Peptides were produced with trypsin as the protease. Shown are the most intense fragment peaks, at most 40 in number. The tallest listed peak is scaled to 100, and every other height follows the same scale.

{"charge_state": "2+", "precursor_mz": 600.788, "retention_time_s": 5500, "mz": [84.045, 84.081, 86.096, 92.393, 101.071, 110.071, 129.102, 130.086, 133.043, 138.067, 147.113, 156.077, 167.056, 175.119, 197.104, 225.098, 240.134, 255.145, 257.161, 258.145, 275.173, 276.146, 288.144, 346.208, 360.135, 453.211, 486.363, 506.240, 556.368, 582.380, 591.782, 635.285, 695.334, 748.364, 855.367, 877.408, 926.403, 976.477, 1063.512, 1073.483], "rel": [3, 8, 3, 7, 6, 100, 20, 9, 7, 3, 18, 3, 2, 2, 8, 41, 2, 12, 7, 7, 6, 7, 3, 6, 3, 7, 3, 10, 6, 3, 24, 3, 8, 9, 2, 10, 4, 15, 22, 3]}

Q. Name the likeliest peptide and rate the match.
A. {"HSVELEC(+57.02)AQK": "99%"}

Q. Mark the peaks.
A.
147.11,y(1)
275.17,y(2)
346.21,y(3)
506.24,y(4)
635.29,y(5)
748.36,y(6)
877.41,y(7)
976.48,y(8)
1063.51,y(9)
225.10,b(2)
453.21,b(4)
695.33,b(6)
855.37,b(7)
926.40,b(8)
129.10,y(1)-H2O
130.09,y(1)-NH3
257.16,y(2)-H2O
258.15,y(2)-NH3
197.10,a(2)
591.78,prec-H2O++
360.14,internal-C(+57.02)AQ
84.05,E-H2O immonium
84.08,K-NH3 immonium
86.10,L/I immonium
101.07,Q immonium
110.07,H immonium
133.04,C(cam) immonium

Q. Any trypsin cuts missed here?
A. Zero missed sites.

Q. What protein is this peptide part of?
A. 7-cyano-7-deazaguanine synthase (queC, O25356, Helicobacter pylori), residues 41 to 50.

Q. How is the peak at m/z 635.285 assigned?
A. m/z 635.285 is assigned as y(5), that is, the last 5 residues (ECAQK), charge 1+.